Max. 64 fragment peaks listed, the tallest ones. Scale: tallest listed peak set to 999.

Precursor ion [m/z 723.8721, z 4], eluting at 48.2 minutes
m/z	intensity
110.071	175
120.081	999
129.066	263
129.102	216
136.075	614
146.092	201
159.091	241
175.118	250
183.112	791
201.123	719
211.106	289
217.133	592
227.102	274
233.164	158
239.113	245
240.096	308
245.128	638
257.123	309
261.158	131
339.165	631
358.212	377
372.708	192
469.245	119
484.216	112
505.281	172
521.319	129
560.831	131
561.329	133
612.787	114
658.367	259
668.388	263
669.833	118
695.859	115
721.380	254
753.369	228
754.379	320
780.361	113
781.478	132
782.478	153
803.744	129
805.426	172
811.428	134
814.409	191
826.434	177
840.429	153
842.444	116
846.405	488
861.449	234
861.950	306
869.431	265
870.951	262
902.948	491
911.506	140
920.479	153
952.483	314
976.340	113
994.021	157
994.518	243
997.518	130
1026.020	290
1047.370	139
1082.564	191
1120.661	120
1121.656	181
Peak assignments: 110.071 [imm H] | 120.081 [imm F] | 159.091 [imm W] | 175.118 [y1] | 201.123 [a2] | 211.106 [b2-H2O] | 339.165 [b3-H2O] | 358.212 [int PFL] | 505.281 [int PFLF] | 658.367 [y6-CH4SO] | 695.859 [y11 2+] | 753.369 [y12 2+] | 814.409 [y13-CH4SO 2+] | 842.444 [b7] | 846.405 [y13 2+] | 869.431 [y7] | 870.951 [y14-CH4SO 2+] | 902.948 [y14 2+] | 920.479 [y15-CH4SO 2+] | 952.483 [y15 2+] | 994.021 [y16-CH4SO 2+] | 994.518 [y16-CH4SO 2+ M+1] | 997.518 [y8] | 1026.020 [y16 2+] | 1082.564 [y17 2+]
Interpretation: EVQQPFLFVLWDQQHKFPVFM(+15.99)GR
Est. probability: 0.90
Mods: oxidation on M21
Intensity explained: 46%
Bonds covered: 10 of 22
Taxon: Homo sapiens

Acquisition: Origin (species): Homo sapiens. Experimental condition: material: urine; clinical group: healthy; extract: protein fraction (ultrafiltration retentate, digested); fraction: fraction 7-9; method: LC-MS/MS, Q Exactive. Method used for fragmentation: HCD.